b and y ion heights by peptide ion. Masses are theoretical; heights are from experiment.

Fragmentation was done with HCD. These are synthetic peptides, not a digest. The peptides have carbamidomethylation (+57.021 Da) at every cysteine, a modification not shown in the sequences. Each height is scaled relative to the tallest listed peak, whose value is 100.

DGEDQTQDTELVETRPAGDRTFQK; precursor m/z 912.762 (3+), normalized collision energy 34
147.113  10 y1
173.056  24 b2
275.171  2 y2
302.098  43 b3
417.125  29 b4
422.240  3 y3
523.287  3 y4
545.184  6 b5
588.318  3 y10 2+
638.841  35 y11 2+
646.231  6 b6
679.389  29 y5
703.363  24 y12 2+
752.897  23 y13 2+
809.439  38 y14 2+
851.437  3 y7
873.960  25 y15 2+
924.484  87 y16 2+
981.998  94 y17 2+
1019.527  25 y9
1046.027  67 y18 2+
1096.551  100 y19 2+
1160.580  22 y20 2+
1218.094  23 y21 2+
1276.676  5 y11

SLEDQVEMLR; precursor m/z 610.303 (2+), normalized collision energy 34
175.119  21 y1
201.123  43 b2
288.203  7 y2
330.166  5 b3
419.243  22 y3
445.193  4 b4
548.286  46 y4
573.251  2 b5
647.354  38 y5
672.320  1 b6
775.413  36 y6
801.362  1 b7
890.440  69 y7
1019.483  100 y8
1132.567  1 y9

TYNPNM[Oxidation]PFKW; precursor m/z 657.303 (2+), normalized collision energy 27
205.097  21 y1
265.118  100 b2
333.192  57 y2
379.161  23 b3
468.226  20 y7 2+
476.214  5 b4
480.261  24 y3
525.247  76 y8 2+
555.258  71 b9 2+
577.313  43 y4
590.257  15 b5
606.779  16 y9 2+
724.349  20 y5
737.292  15 b6
834.345  31 b7
838.392  36 y6
935.444  100 y7
981.413  53 b8
1049.487  66 y8

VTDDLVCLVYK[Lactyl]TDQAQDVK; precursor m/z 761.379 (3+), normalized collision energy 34
147.113  37 y1
201.123  28 b2
246.181  23 y2
316.150  8 b3
361.208  19 y3
431.177  13 b4
489.267  12 y4
544.261  27 b5
552.780  5 y9 2+
560.304  28 y5
643.330  17 b6
688.362  24 y6
803.389  45 y7
904.437  100 y8
1104.553  44 y9
1267.616  56 y10
1366.685  15 y11

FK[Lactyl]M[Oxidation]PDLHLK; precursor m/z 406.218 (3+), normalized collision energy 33
147.113  53 y1
199.132  14 y3 2+
248.117  8 b3 2+
255.674  26 y4 2+
260.197  35 y2
348.192  100 b2
361.713  17 y6 2+
397.256  33 y3
435.231  21 y7 2+
495.227  21 b3
510.340  36 y4
625.367  29 y5
722.420  51 y6

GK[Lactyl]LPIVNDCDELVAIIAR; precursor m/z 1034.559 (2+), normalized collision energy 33
175.119  44 y1
246.156  9 y2
258.145  100 b2
359.240  13 y3
371.229  44 b3
468.282  6 b4
472.324  9 y4
543.361  25 y5
642.430  6 y6

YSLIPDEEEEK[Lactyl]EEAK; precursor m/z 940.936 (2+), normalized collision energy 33
147.113  7 y1
218.150  4 y2
251.103  18 b2
364.187  19 b3
676.351  16 y5
702.804  8 y11 2+
805.394  8 y6
934.436  12 y7
1063.479  6 y8
1192.522  6 y9
1307.548  11 y10
1404.601  100 y11

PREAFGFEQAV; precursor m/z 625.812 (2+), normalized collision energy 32
118.086  20 y1
189.123  27 y2
254.161  9 b2
301.158  1 b5 2+
317.182  4 y3
329.669  3 b6 2+
383.204  4 b3
403.203  9 b7 2+
446.225  1 y4
454.241  15 b4
467.725  37 b8 2+
531.754  31 b9 2+
567.272  10 b10 2+
601.309  27 b5
658.331  57 b6
805.399  84 b7
934.442  100 b8
1062.500  34 b9
1133.537  7 b10

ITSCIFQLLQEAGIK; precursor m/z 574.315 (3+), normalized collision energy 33
147.113  16 y1
215.139  20 b2
260.197  7 y2
302.171  7 b3
317.218  20 y3
379.724  6 y7 2+
388.255  38 y4
462.202  27 b4
517.298  44 y5
573.830  3 y10 2+
575.286  38 b5
645.357  83 y6
722.354  9 b6
758.441  100 y7
850.413  21 b7
871.525  59 y8
963.497  10 b8
999.583  11 y9
1146.652  13 y10
1259.736  4 y11

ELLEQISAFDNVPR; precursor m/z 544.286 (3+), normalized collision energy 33
175.119  33 y1
186.124  4 y3 2+
243.134  52 b2
272.172  70 y2
356.218  14 b3
371.240  19 y3
374.193  7 y6 2+
485.283  98 y4
600.310  100 y5
613.319  23 b5
726.403  7 b6
747.378  87 y6
818.416  61 y7
905.448  74 y8
1018.532  11 y9

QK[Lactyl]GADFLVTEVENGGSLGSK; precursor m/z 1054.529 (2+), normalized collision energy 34
147.113  11 y1
234.145  10 y2
291.166  33 y3
329.182  31 b2
386.203  12 b3
404.250  18 y4
457.241  8 b4
491.282  14 y5
548.304  17 y6
572.267  5 b5
605.325  100 y7
719.336  8 b6
832.420  5 b7